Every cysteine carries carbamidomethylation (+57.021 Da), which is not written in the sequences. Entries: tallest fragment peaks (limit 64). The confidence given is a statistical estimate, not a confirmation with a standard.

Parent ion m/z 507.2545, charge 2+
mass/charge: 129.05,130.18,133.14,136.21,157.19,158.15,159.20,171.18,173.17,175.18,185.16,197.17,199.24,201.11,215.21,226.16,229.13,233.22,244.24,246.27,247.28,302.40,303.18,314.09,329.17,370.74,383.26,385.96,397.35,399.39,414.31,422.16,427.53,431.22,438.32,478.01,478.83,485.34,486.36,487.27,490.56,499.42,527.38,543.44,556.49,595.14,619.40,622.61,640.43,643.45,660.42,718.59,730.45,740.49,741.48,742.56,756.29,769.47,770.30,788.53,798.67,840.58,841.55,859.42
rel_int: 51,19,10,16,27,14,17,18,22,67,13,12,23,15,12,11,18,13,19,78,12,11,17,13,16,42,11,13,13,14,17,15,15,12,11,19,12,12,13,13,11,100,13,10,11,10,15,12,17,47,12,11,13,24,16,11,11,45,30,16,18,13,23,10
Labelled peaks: y2 (314.09); b4 (499.42); b5 (556.49); b6 (643.45); y1-H2O (129.05); b8-H3PO4 (769.47)
Peptide call: KIKEGSGS(ph)K
Match confidence: moderate
Other possibilities: KIKEGS(ph)GSK [very low]
Too few site-determining ions to place the modification firmly.

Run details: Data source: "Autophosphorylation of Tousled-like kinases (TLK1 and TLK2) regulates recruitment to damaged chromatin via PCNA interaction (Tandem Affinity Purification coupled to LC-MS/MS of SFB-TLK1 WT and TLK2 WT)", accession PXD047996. Source organism: Homo sapiens. Experimental condition: strain: HEK293T; material: cell lysate, soluble fraction; genotype: overexpression of SFB-tagged TLK2 wild type; treatment: bait SFB-TLK2; time: 24 hours after transfection; medium: DMEM with 10% fetal bovine serum; extract: tandem affinity purification (streptavidin, S-protein). Data were collected on Orbitrap Fusion. Fragment tolerance: 0.5 m/z.